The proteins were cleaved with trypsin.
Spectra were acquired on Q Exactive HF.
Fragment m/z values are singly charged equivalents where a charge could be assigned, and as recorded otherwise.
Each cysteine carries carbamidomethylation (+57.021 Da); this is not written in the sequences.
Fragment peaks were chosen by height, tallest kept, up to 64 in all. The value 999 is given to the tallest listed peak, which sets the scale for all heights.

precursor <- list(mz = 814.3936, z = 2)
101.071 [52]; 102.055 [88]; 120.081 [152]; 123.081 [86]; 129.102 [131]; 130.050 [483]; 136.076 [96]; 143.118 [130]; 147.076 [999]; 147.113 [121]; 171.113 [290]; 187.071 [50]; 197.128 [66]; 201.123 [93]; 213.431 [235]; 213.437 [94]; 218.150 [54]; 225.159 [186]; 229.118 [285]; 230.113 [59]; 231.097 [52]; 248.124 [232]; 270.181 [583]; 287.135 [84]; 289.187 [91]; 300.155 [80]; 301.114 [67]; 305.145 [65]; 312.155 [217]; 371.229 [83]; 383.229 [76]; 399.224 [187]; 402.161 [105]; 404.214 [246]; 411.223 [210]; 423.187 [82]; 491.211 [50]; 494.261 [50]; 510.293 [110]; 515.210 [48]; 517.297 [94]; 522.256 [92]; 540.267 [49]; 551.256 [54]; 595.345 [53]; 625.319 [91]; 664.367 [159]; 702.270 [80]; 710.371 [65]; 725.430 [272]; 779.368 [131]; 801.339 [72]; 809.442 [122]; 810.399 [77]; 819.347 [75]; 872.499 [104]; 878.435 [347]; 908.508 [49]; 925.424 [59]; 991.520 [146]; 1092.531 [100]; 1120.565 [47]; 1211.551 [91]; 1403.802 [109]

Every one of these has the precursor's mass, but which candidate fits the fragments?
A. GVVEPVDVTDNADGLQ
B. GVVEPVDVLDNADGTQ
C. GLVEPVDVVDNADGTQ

Option C: GLVEPVDVVDNADGTQ. Number of matched b and y ions: 1 for A, 5 for B and 12 for C.

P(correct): 99%
Peak identities:
imm. Q: 101.071
imm. E: 102.055
y_1-NH3: 130.050
a_2: 143.118
y_1: 147.076
b_2: 171.113
int(AD): 187.071
int(PV): 197.128
int(VE-CO): 201.123
int(VE): 229.118
y_2-H2O: 230.113
y_2-NH3: 231.097
y_2: 248.124
b_3: 270.181
y_3-H2O: 287.135
int(DNA): 301.114
y_3: 305.145
int(PVD): 312.155
a_4: 371.229
b_4: 399.224
y_4-H2O: 402.161
int(PVDV): 411.223
y_5: 491.211
int(PVDVV): 510.293
b_6: 595.345
int(PVDVVD): 625.319
y_7-H2O: 702.270
b_7: 710.371
y_8-H2O: 801.339
b_8: 809.442
y_8: 819.347
b_9: 908.508
y_12-H2O: 1211.551